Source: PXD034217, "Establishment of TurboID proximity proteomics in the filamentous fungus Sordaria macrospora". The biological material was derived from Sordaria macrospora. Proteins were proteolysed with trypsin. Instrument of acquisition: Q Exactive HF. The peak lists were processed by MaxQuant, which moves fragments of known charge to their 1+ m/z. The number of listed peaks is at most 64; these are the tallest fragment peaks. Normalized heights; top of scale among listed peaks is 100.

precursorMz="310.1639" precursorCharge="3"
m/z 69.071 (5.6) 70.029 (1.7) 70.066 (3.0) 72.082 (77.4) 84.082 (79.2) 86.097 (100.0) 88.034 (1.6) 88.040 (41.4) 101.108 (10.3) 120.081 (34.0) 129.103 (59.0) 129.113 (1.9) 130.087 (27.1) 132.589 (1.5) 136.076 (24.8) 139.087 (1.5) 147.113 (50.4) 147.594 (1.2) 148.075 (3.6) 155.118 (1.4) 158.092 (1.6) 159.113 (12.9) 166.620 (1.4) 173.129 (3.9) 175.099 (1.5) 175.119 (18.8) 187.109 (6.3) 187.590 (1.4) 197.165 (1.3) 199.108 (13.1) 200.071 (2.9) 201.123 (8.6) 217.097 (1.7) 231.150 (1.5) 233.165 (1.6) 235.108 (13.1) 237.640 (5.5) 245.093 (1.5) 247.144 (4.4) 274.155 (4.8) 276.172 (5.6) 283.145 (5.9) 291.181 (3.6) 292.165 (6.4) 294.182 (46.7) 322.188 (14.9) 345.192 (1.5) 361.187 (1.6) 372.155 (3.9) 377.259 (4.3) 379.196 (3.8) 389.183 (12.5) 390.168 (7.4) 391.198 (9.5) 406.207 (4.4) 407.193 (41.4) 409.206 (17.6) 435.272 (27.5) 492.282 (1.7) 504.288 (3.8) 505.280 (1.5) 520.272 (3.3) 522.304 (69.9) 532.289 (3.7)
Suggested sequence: KYDLDFK (95%)
Modified residues: none; Elemental formula: C44H65N9O13; Precursor error: -0.3 ppm; Order taken from the database: K1-Y2
Annotated peaks: immonium K-NH3 (84.082), immonium L/I (86.097), immonium D (88.040), a1 (101.108), immonium F (120.081), y1-H2O (129.103), y1-NH3 (130.087), immonium Y (136.076), y1 (147.113), y2++ (147.594), b2-H2O (274.155), y2-H2O (276.172), b2 (292.165), y2 (294.182), a3 (379.196), b3-H2O (389.183), b3-NH3 (390.168), y3-H2O (391.198), b3 (407.193), y3 (409.206), a4 (492.282), y4-H2O (504.288), b4 (520.272)